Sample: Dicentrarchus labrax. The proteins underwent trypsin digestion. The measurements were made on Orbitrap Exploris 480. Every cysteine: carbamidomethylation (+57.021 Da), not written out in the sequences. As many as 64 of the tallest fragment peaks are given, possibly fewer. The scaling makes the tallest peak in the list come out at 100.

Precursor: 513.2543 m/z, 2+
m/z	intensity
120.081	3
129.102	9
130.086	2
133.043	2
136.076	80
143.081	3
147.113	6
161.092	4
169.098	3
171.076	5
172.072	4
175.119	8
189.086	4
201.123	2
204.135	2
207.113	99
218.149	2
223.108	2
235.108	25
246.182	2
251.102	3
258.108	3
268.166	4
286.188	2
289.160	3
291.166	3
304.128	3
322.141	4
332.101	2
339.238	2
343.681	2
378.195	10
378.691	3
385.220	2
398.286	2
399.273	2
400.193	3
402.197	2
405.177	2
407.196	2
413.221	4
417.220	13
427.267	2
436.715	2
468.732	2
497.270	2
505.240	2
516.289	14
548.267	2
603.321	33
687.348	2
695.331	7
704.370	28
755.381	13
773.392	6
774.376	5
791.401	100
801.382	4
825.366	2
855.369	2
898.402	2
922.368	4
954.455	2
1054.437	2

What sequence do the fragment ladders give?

The 2+ precursor ion, m/z 513.2543, has neutral mass 1024.494 Da.

y series, C-terminal end first, starting from the mass of water plus a proton (19.018):
y1 175.119: +156.101 = R
y2 289.160: +114.041 = N
y3 417.220: +128.060 = Q
y4 516.289: +99.069 = V
y5 603.321: +87.032 = S
y6 704.370: +101.049 = T
y7 791.401: +87.031 = S
y8 954.455: +163.054 = Y
Delta (MH+ - last y): 71.05 = A

b series, N-terminal end first, starting from the mass of a proton (1.007):
b2 235.108: +234.101 = possibly A + Y, or F + S, or H + P (order not shown)
b3 322.141: +87.033 = S

The match is the peptide AYSTSVQNR. Its calculated mass is 1024.494 Da.

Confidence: very high
Fragment assignments: 136.076 -> imm Y, 161.092 -> int. ST-CO, 171.076 -> int. ST-H2O, 175.119 -> y1, 189.086 -> int. ST, 207.113 -> a2, 223.108 -> int. YS-CO, 235.108 -> b2, 251.102 -> int. YS, 289.160 -> y2, 304.128 -> b3-H2O, 322.141 -> b3, 343.681 -> y6-H2O^2+, 400.193 -> y3-NH3, 405.177 -> b4-H2O, 417.220 -> y3, 468.732 -> y8-H2O^2+, 516.289 -> y4, 603.321 -> y5, 687.348 -> y6-NH3, 704.370 -> y6, 773.392 -> y7-H2O, 774.376 -> y7-NH3, 791.401 -> y7, 954.455 -> y8
Probably co-isolated: NGCFEQSGK/2 at m/z 513.72, with 147.113 -> y1, 172.072 -> b2, 204.135 -> y2, 291.166 -> y3, 332.101 -> b3, 548.267 -> y5, 695.331 -> y6, 855.369 -> y7